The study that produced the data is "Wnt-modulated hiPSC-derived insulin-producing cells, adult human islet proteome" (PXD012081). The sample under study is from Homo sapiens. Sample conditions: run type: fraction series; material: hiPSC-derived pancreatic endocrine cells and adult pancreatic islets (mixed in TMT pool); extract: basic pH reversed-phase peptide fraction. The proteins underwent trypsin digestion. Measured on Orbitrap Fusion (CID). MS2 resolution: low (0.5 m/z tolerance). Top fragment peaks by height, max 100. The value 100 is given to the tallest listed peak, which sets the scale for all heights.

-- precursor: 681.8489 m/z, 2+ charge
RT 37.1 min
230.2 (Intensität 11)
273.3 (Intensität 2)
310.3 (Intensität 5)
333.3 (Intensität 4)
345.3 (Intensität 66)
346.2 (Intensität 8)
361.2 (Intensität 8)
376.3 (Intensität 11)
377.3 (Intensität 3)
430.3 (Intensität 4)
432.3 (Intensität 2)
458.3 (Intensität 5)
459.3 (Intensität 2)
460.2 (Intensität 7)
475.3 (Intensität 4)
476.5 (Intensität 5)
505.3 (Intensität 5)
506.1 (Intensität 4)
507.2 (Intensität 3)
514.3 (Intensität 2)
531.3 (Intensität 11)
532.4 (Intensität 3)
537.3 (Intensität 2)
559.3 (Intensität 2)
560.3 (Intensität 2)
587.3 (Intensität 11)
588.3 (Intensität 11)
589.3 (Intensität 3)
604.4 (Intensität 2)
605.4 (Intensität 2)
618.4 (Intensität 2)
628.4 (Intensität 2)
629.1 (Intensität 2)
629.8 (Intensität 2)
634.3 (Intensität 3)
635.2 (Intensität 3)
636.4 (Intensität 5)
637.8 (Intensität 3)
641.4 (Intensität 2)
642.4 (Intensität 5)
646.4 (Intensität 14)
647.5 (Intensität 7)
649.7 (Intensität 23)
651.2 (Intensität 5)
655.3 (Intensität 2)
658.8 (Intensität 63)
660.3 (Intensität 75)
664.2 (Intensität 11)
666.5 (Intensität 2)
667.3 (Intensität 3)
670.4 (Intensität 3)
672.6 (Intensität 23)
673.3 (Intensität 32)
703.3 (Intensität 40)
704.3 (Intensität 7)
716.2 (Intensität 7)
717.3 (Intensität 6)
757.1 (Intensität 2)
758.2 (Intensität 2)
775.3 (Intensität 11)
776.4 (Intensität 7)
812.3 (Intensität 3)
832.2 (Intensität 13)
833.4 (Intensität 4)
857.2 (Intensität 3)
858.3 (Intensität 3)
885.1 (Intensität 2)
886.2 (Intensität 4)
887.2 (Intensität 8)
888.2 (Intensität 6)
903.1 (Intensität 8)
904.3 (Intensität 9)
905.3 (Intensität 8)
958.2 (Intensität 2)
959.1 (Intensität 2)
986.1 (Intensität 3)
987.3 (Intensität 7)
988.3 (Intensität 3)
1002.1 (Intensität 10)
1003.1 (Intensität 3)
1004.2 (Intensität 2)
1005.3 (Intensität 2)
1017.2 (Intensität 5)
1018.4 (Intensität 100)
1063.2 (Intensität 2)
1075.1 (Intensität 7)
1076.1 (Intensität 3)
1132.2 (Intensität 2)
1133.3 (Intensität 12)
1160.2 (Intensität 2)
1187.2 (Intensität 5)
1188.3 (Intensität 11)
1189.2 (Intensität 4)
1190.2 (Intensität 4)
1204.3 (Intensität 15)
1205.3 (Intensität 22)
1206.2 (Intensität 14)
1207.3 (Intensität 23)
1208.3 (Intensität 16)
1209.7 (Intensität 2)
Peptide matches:
* (+229.16)-MVQDEADGIR: 0.99
Mods: a TMT 6/10/11-plex tag on the N-terminus
Calculated monoisotopic mass: 1361.6812 Da
Backbone bonds with an ion: 5 of 9
Taxon: Homo sapiens
Precursor neutral mass: 1361.683 Da
Marked peaks:
- y3, 345.3
- y5, 531.3
- y6, 660.3
- y7, 775.3
- b1, 361.2
- b4, 703.3
- b5, 832.2
- b7, 1018.4
- a1, 333.3
- a3, 560.3
- y8 or b6, 903.1
- precursor-18^2, 672.6
- y5 M+1, 532.4
- b4 M+1, 704.3
- y7 M+1, 776.4